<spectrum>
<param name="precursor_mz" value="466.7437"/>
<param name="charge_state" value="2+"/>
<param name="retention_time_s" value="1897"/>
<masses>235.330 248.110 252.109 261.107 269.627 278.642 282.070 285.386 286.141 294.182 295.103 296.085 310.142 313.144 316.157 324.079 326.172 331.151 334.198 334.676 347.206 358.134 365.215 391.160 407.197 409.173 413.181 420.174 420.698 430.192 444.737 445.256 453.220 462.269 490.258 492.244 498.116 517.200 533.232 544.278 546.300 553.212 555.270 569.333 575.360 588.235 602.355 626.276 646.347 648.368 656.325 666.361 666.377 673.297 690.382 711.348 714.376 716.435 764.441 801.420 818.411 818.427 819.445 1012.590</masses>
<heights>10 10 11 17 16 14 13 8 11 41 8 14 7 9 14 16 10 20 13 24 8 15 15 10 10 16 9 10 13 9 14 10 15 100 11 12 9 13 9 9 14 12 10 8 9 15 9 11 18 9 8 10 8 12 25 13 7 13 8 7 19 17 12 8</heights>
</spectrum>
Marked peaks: y_2 +FK at 294.182, y_3 +A at 365.215, y_4 +P at 462.269, y_5 +I at 575.360, y_6 +D at 690.382, y_7 +Q at 818.427, b_3 +NQD at 358.134, y_3-H2O at 347.206, y_7-NH3 at 801.420, int. DIP at 326.172
First choice: NQDIPAFK
Probability correct: 0.99
Modifications: none; Elemental formula: C42H65N11O13; Monoisotopic mass: 931.4763 Da; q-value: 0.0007; Protein match: Exportin-1 (XPO1, O14980); Termini: one end was not made by the enzyme

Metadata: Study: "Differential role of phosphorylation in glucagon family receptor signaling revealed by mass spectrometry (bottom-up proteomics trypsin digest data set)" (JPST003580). Taxon: Homo sapiens. Experimental condition: strain: FreeStyle 293-F; material: cells; treatment: glucagon (1-29); dose: 1 µM; time: 10 min. Enzyme used for proteolysis: trypsin.